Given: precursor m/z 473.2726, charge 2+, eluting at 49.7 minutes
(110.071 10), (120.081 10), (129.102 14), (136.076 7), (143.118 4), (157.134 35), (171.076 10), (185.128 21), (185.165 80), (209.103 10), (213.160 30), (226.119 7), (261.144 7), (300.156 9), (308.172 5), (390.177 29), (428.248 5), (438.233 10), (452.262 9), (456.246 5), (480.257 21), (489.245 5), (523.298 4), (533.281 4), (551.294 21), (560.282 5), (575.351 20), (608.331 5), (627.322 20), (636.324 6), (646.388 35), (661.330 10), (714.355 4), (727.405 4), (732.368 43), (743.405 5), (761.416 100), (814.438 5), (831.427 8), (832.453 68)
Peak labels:
ion	m/z
y5	575.351
y6 +A	646.388
y7 +D	761.416
y8 +A	832.453
b2 +IA	185.128
b3 +D	300.156
b7	727.405
b8 +S	814.438
y7-H2O	743.405
a2	157.134
Matches:
* IADATVRSL (confidence 99%)
PTMs: none | Elemental formula: C40H72N12O14 | Precursor mass error: +1.6 ppm | Intensity explained: 43% | Bond coverage: 6 of 8 | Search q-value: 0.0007 | Source protein: Triokinase/FMN cyclase (TKFC, Q3LXA3) | Residues: 280-288 | Protein's organism: Homo sapiens | Measured neutral mass: 944.531 Da

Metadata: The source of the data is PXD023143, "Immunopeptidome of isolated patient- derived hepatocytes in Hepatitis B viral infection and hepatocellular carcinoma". Sample species: Homo sapiens. Data were acquired on peptides that had not been treated with a protease. Tandem mass spectra were obtained on Orbitrap Fusion Lumos by means of HCD fragmentation.